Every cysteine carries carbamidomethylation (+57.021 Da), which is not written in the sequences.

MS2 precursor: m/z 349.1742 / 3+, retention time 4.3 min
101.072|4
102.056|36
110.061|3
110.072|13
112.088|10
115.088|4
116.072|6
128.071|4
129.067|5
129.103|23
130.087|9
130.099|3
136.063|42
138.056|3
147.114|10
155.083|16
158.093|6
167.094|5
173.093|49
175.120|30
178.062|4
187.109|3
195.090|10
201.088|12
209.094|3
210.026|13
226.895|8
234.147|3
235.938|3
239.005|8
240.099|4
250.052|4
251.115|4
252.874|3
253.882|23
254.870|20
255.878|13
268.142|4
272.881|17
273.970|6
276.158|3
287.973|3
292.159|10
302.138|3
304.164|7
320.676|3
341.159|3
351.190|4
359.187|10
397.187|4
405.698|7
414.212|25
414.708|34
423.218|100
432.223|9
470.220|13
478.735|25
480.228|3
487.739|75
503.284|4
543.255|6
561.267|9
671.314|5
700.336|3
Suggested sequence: AEQREQER
Confidence: near certain, 99%
Could also be: none in contention
Molecular formula: C40H68N16O17; Observed mass: 1044.501 Da
Fragment ions: 101.072 = immonium Q; 102.056 = immonium E; 112.088 = immonium R-NH3; 158.093 = y1-NH3; 173.093 = a2; 175.120 = y1; 201.088 = b2; 304.164 = y2; 359.187 = y5^2+; 414.212 = y3-H2O; 414.708 = y6-NH3^2+; 423.218 = y6^2+; 432.223 = y3; 478.735 = y7-H2O^2+; 487.739 = y7^2+; 543.255 = y4-H2O; 561.267 = y4; 700.336 = y5-NH3

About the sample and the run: The analysed material came from Homo sapiens. Peptides were generated by digestion with trypsin. Which fragmentation method? HCD.